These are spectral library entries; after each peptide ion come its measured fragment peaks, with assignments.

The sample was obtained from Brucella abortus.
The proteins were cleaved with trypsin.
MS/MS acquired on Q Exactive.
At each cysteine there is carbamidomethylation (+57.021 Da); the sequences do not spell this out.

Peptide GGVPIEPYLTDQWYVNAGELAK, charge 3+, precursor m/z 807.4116
129.103	5 <y1-H2O>
130.066	12
132.082	10
136.076	61 <imm(Y)>
147.113	6 <y1>
159.092	100 <imm(W)>
175.119	5
183.150	47 <int PI-CO>
211.145	33 <int PI>
214.119	13 <b3>
218.150	13 <y2>
233.130	16 <int PY-CO>
235.144	13 <int YV-CO>
244.093	12 <int DQ>
261.124	24 <int PY>
263.139	5 <int YV>
283.178	5
322.155	5
331.236	16 <y3>
340.187	50 <int PIE>
345.142	12 <int TDQ>
372.155	12 <int NAGE>
374.209	16 <int PYL>
396.263	6
454.234	6
457.247	13
458.227	5 <int LTDQ>
460.275	5 <y4>
475.254	12 <int PYLT>
485.238	4
517.298	35 <y5>
525.308	16
553.300	14 <b6>
588.336	24 <y6>
590.285	18 <int PYLTD>
600.307	20 <int PIEPY>
622.312	5
685.356	13 <y7-NH3>
702.381	87 <y7>
713.386	23 <int PIEPYL>
718.343	18 <int PYLTDQ>
801.450	91 <y8>
814.434	5
904.417	6
929.473	5
934.979	7
964.513	91 <y9>
966.503	10
988.615	4
1040.512	4
1057.526	34
1150.582	32 <y10>
1243.620	10
1261.625	5 <y11-NH3>
1270.644	13 <b12>
1271.626	5
1278.639	5 <y11>
1279.661	5
1393.672	11 <y12>
1394.708	4
1456.705	4 <b13>
1494.714	18 <y13>
1495.737	5
1607.795	6 <y14>
Certainty: 99%

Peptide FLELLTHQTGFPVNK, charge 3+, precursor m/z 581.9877
120.081	100 <imm(F)>
129.103	15 <y1-H2O>
130.086	9 <y1-NH3>
147.113	5 <y1>
157.134	3
169.135	2 <int PV-CO>
185.130	3
197.129	3 <int PV>
201.123	3
215.140	11 <int LT>
217.133	4
226.119	9
233.166	57 <a2>
239.113	3 <int TH>
243.135	11 <int LE>
244.129	5 <y2-NH3>
261.158	43 <b2>
266.125	3 <int HQ>
311.171	2 <int PVN>
322.872	3
390.205	2 <b3>
457.278	19 <y4>
467.757	9
514.268	8 <y9++>
565.296	3
571.265	3
590.315	4
688.377	3
689.386	4
733.896	3 <b13-NH3++>
742.398	3 <b13++>
762.414	8 <y7>
779.933	3
836.453	4 <b7-H2O>
873.446	4 <y8-NH3>
890.477	4 <y8>
901.517	8
902.519	11
934.497	5
1009.502	4 <y9-H2O>
1027.523	14 <y9>
1140.602	3 <b10>
Certainty: 99%

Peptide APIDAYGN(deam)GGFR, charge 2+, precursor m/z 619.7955
120.081	17 <imm(F)>
135.455	4
141.103	35 <a2>
143.828	5
159.077	7
166.086	8
169.097	37 <b2>
175.119	32 <y1>
183.150	42 <int PI-CO>
201.123	5
211.145	8 <int PI>
223.109	5
243.133	4
282.181	5 <b3>
297.121	4
326.172	35 <int PID>
397.210	27 <b4>
429.707	4
436.233	61 <y4>
551.255	7 <y5>
584.280	14 <y11++>
608.281	48 <y6>
771.341	43 <y7>
842.386	50 <y8>
843.376	9
901.814	5
940.373	5 <y9-NH3>
957.408	100 <y9>
1070.488	34 <y10>
Certainty: 99%